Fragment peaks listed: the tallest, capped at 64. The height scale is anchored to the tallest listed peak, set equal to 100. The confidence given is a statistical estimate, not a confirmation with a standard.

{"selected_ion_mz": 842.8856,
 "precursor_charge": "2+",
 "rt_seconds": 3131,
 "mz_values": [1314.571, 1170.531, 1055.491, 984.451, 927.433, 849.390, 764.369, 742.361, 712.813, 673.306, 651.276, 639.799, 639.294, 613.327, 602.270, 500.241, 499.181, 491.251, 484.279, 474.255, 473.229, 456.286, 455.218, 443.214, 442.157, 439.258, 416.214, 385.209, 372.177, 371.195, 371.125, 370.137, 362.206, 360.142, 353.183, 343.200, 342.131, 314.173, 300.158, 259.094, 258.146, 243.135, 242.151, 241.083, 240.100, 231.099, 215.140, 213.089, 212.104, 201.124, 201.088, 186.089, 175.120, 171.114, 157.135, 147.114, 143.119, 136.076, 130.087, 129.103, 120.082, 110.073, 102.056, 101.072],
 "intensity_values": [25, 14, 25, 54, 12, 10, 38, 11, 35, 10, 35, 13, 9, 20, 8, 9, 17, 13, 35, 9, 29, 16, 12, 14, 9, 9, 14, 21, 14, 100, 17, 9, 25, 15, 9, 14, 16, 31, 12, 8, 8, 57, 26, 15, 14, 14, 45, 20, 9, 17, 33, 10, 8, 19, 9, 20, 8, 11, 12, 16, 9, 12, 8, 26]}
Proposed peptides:
1. IEQGSDAGYLC(+57.02)ESQK (confidence 0.99)
PTMs: carbamidomethylation on C11
Molecular formula: C69H109N19O28S
Error: +9.3 ppm
Explained intensity: 51%
Bond coverage: 11 of 14
From protein: Trifunctional enzyme subunit alpha, mitochondrial (HADHA, P40939)
Peak annotations:
371.195	b3
243.135	b2
984.451	y8
215.140	a2
764.369	y6
712.813	y13-18^2+
651.276	y5
101.072	imm(Q)
1055.491	y9
1314.571	y12
362.206	y3
147.114	y1
129.103	y1-18
1170.531	y10
343.200	a3
491.251	y4
927.433	y7
130.087	y1-17
455.218	y7-18^2+
136.076	imm(Y)
186.089	internal QG
353.183	b3-18
258.146	y2-17
102.056	imm(E)

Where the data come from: The biological material was derived from Homo sapiens. Sample conditions: method: Q Exactive, LC-MS/MS. Acquired with HCD fragmentation.